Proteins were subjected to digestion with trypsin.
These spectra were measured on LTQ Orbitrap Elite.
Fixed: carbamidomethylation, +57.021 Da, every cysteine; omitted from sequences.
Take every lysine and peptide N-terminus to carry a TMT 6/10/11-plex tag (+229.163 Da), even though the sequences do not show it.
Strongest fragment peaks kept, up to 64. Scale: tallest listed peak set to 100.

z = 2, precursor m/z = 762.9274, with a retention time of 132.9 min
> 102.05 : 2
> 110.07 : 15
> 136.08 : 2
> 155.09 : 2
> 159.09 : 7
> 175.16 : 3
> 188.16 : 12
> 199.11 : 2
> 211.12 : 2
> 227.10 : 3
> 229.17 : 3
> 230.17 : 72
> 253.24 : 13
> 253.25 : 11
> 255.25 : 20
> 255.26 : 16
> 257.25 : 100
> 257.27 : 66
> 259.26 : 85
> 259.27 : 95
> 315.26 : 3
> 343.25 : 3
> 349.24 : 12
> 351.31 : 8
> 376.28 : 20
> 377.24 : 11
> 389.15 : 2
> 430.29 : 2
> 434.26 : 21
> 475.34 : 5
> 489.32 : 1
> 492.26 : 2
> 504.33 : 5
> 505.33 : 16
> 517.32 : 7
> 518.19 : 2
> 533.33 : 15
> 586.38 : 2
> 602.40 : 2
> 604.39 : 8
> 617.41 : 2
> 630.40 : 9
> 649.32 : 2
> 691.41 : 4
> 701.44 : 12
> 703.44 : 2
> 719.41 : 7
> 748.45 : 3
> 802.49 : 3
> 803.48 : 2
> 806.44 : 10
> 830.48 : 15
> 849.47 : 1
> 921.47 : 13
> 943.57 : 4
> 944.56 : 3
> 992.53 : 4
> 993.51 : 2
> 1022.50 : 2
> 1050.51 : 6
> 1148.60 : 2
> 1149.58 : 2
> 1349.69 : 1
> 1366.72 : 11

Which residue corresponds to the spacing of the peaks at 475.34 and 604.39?
Gap of 129.05 observed, consistent with residue mass 129.04 for glutamate (E).

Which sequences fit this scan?
FGVWSDEVK, probability 0.99

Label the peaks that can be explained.
- 376.28: y1
- 475.34: y2
- 604.39: y3
- 992.53: y6
- 377.24: b1
- 434.26: b2
- 533.33: b3
- 719.41: b4
- 806.44: b5
- 921.47: b6
- 1050.51: b7
- 1149.58: b8
- 586.38: y3-H2O
- 349.24: a1
- 505.33: a3
- 691.41: a4
- 389.15: int(WSD)
- 518.19: int(WSDE)
- 102.05: immonium E
- 159.09: immonium W
- 230.17: tag ion

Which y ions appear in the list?
y1, y2, y3 and y6.

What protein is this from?
Beta-1,4-galactosyltransferase 6 (MGAL_10B066322, A0A8B6BQT2), residues 166 to 174 (shared; other genes: 2).

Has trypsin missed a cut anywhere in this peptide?
Count: 0.